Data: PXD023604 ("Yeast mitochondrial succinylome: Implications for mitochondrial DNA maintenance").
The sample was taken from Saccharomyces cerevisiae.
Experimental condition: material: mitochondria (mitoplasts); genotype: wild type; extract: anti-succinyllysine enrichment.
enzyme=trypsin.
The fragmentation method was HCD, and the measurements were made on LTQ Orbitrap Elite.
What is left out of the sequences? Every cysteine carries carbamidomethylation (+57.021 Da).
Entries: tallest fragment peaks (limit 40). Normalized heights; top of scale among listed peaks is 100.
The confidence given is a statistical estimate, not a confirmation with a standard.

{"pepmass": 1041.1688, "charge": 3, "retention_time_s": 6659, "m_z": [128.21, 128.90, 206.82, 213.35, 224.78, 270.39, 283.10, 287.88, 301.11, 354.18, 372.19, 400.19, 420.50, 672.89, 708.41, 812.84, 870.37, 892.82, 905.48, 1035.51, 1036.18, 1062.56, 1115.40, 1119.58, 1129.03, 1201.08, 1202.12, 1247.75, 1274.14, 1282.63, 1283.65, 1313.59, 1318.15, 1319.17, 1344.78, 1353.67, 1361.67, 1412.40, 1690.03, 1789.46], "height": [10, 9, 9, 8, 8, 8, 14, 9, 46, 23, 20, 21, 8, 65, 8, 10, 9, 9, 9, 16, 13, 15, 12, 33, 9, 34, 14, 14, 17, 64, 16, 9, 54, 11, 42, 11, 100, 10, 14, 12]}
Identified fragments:
1344.78 y11
672.89 y11^2
708.41 y12^2 +A
905.48 y16^2
1119.58 y20^2
1201.08 y21^2 +Y
1282.63 y22^2 +Y
1318.15 y23^2 +A
1361.67 y24^2 +S
301.11 b3 +EGN
400.19 b4 +V
283.10 b3-H2O
372.19 a4
1035.51 precursor-NH3^3
What it could be:
* EGNVSAYYNGQEYGSSAPPQLGKLHNIK[Succinyl] 60%
* EGNVSAYYNGQEYGSSAPPQLGK[Succinyl]LHNIK 30%
The doubt is over which residue is modified.
Protein match: Mitochondrial outer membrane protein OM45 (OM45, P16547) | Organism: Saccharomyces cerevisiae